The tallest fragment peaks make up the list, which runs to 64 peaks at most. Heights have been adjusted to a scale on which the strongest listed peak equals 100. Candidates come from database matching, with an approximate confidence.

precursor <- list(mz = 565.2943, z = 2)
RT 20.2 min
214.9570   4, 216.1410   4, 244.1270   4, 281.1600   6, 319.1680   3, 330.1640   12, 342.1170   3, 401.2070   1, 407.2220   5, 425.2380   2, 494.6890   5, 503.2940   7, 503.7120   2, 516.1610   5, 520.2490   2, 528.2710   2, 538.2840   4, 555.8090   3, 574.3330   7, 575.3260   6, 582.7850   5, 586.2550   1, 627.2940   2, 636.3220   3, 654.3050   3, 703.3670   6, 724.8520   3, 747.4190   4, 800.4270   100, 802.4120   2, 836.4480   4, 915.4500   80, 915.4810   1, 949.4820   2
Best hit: TLDPEAALGSR - high
Calculated mass: 1128.5775 Da
Share of listed intensity explained: 71%
Cleavages seen: 6 of 10
Neutral mass: 1128.574 Da
Identified fragments: 319.17 (y3), 330.16 (b3), 503.29 (y5), 574.33 (y6), 627.29 (b6), 703.37 (y7), 800.43 (y8), 915.45 (y9)

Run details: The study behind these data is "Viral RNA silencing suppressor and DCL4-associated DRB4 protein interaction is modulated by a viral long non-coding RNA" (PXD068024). Species sampled: Nicotiana benthamiana. Sample details: material: leaf; treatment: TurboID-EYFP-p14 (bait); extract: streptavidin enrichment of biotinylated proteins; dose: 200 µM biotin; time: 40 h post-infiltration plus 6 h biotin; method: timsTOF Pro 2, DDA. The digesting enzyme was trypsin.